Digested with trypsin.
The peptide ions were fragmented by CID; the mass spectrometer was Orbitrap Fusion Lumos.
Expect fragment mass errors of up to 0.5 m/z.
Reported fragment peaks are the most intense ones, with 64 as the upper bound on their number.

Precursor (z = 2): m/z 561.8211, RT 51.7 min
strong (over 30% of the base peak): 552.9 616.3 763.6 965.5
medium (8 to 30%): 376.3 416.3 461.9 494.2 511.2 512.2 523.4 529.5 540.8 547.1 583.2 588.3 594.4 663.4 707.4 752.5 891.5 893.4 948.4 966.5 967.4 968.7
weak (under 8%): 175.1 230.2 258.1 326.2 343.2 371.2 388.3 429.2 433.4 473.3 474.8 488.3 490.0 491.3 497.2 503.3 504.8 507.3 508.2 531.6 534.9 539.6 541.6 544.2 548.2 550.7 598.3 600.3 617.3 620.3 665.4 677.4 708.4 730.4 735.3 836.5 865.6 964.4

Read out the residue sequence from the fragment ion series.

The precursor has m/z 561.8211 and charge 2+, which gives a neutral mass of 1121.628 Da.

The y ladder begins at 19.018 (water plus a proton) and is read from the C-terminus:
y1 376.3: +357.3 = K(+229.16)
y2 523.4: +147.1 = F
y3 594.4: +71.0 = A
y4 665.4: +71.0 = A
y5 752.5: +87.1 = S
y6 865.6: +113.1 = L/I
MH+ exceeds the last y ion by 257.0, corresponding to maybe A + W, or C(+57.02) + P, or E + Q, or R + T; order not shown

b ions in order from the N-terminus, measured from a proton (1.007):
b2 258.1: +257.1 = maybe A + W, or C(+57.02) + P, or E + Q, or R + T; order not shown
b3 371.2: +113.1 = L/I
b? 600.3: +229.1 = maybe D + N, or Q + T; order not shown
MH+ - H2O - last b ion: 504.3 = maybe F + K(+229.16), or K(+229.16) + M(+15.99); order not shown

Result: [257.1 Da]LSAAFK[TMT6plex], incomplete where a mass is shown. Read L as L or I.

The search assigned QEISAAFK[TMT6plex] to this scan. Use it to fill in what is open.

257.1 = QE (calculated 257.101)
Total: 1121.628 Da calculated, 1121.628 Da from the precursor.

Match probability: 0.99
Peak labels: 230.2 = a2 | 258.1 = b2 | 343.2 = a3 | 371.2 = b3 | 376.3 = y1 | 433.4 = y6++ | 511.2 = b5-H2O | 523.4 = y2 | 552.9 = prec-H2O++ | 583.2 = b6-NH3 | 594.4 = y3 | 600.3 = b6 | 665.4 = y4 | 730.4 = b7-NH3 | 752.5 = y5 | 865.6 = y6